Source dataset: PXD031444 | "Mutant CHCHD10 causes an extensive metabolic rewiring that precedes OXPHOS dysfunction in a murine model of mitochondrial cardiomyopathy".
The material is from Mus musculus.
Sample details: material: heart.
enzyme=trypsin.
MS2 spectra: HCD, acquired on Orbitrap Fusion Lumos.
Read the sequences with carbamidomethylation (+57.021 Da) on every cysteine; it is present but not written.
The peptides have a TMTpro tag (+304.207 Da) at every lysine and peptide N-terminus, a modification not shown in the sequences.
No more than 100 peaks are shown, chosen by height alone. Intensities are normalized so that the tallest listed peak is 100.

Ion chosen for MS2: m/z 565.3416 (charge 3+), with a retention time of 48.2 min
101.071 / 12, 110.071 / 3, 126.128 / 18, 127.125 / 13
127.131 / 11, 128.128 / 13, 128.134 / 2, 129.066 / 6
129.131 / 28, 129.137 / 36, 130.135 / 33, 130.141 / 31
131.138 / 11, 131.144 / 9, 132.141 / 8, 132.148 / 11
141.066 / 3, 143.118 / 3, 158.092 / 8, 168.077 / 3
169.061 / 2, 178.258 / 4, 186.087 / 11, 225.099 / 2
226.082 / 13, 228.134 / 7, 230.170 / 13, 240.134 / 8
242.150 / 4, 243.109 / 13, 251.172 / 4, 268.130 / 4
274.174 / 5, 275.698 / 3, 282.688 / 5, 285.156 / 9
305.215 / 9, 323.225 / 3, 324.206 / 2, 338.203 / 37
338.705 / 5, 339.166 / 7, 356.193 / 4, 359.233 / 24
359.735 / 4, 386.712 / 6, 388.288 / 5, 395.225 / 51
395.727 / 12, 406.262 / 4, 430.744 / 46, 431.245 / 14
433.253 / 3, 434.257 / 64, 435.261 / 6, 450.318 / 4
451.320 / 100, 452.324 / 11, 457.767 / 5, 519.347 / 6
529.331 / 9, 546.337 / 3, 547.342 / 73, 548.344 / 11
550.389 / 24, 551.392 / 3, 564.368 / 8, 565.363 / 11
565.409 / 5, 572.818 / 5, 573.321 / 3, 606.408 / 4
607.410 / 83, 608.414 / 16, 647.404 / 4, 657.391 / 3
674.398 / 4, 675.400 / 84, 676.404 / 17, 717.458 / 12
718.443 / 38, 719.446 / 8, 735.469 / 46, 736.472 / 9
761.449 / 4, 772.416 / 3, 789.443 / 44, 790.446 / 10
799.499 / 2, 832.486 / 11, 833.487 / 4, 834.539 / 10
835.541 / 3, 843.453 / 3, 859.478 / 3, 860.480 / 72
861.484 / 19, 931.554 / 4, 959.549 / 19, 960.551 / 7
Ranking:
1. EIQNAVQGVK	confident
Calculated monoisotopic mass: 1693.0020 Da
Intensity explained: 76%
Cleavages seen: 9 of 9
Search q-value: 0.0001
Protein match: Clusterin (Clu, Q06890)
Location: 44-53
Stretches of unproven order: none
Explained peaks: 451.320: y(1); 675.400: b(3); 607.410: y(3); 547.342: b(2); 860.480: b(5); 434.257: b(1); 735.469: y(4); 789.443: b(4); 718.443: y(4)-NH3; 129.137: tag reporter; 130.135: tag reporter; 130.141: tag reporter; 129.131: tag reporter; 550.389: y(2); 861.484: b(5) M+1; 959.549: b(6); 126.128: tag reporter; 676.404: b(3) M+1; 608.414: y(3) M+1; 127.125: tag reporter; 128.128: tag reporter; 243.109: int QN; 101.071: Q immonium; 717.458: y(4)-H2O; 132.148: tag reporter; 548.344: b(2) M+1; 832.486: a(5); 452.324: y(1) M+1; 186.087: int NA; 131.138: tag reporter; 127.131: tag reporter; 790.446: b(4) M+1; 834.539: y(5); 131.144: tag reporter; 285.156: int NAV; 529.331: b(2)-H2O; 736.472: y(4) M+1; 305.215: intact tag; 719.446: y(4)-NH3 M+1; 158.092: int NA-CO; 132.141: tag reporter; 228.134: int VQ; 960.551: b(6) M+1; 435.261: b(1) M+1; 519.347: a(2); 761.449: a(4); 242.150: int IQ; 647.404: a(3); 356.193: int IQN; 406.262: a(1); 931.554: a(6); 833.487: a(5) M+1; 657.391: b(3)-H2O; 772.416: b(4)-NH3; 551.392: y(2) M+1; 843.453: b(5)-NH3; 835.541: y(5) M+1; 275.698: y(2)^2; 128.134: tag reporter